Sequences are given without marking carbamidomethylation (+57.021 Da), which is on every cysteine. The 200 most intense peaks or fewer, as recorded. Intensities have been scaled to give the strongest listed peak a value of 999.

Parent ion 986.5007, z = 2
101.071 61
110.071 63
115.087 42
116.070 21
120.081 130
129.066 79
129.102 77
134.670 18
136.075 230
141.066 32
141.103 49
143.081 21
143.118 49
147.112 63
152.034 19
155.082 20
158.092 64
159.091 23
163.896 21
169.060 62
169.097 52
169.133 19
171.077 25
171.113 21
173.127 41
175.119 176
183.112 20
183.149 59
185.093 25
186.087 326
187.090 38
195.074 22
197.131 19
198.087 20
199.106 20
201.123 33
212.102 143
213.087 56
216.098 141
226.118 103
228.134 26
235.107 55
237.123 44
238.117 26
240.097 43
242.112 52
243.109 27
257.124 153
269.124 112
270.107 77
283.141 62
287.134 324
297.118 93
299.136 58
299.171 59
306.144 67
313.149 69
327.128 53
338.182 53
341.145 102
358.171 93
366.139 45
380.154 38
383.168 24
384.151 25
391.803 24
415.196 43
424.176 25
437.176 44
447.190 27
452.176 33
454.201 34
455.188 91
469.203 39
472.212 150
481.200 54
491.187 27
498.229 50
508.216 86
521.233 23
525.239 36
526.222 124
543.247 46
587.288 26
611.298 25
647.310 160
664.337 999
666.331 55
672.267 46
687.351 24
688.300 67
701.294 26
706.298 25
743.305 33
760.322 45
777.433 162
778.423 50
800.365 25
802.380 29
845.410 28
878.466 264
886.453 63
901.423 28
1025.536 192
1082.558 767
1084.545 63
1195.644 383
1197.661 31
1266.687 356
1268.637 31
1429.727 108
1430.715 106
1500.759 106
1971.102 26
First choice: GQTNAAYALGFTLPQTYR (99%)
Modifications: none; Molecular formula: C89H134N24O27; Precursor mass error: +0.9 ppm; Backbone bonds with an ion: 13 of 17; Neutral mass: 1970.987 Da; Order not shown by the fragments: G1-Q2, N4-A5, P14-T16
Annotated peaks: Q immonium (101.07); internal AA-CO (115.09); F immonium (120.08); Y immonium (136.08); internal AA (143.08); internal LG-CO (143.12); a2 (158.09); b2-NH3 (169.06); internal LG (171.11); y1 (175.12); b2 (186.09); b2 13C (187.09); internal TN-H2O (198.09); internal TN (216.10); internal PQ (226.12); internal AY (235.11); internal NAA (257.12); b3-H2O (269.12); b3-NH3 (270.11); b3 (287.13); internal AAY (306.14); y2 (338.18); internal TNAA (358.17); b4-H2O (383.17); b4-NH3 (384.15); b5-H2O (454.20); b5-NH3 (455.19); b5 (472.21); b6-H2O (525.24); b6-NH3 (526.22); b6 (543.25); y5-NH3 (647.31); y5 (664.34); b7-H2O (688.30); b8-NH3 (760.32); y6 (777.43); y7 (878.47); y8 (1025.54); y9 (1082.56); y10 (1195.64); y11 (1266.69); y12 (1429.73); y13 (1500.76)

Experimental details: Proteolytic enzyme: trypsin. Instrument for these spectra: Q Exactive. Multiply charged fragments may be listed at their singly charged m/z, since the data were charge-deconvoluted.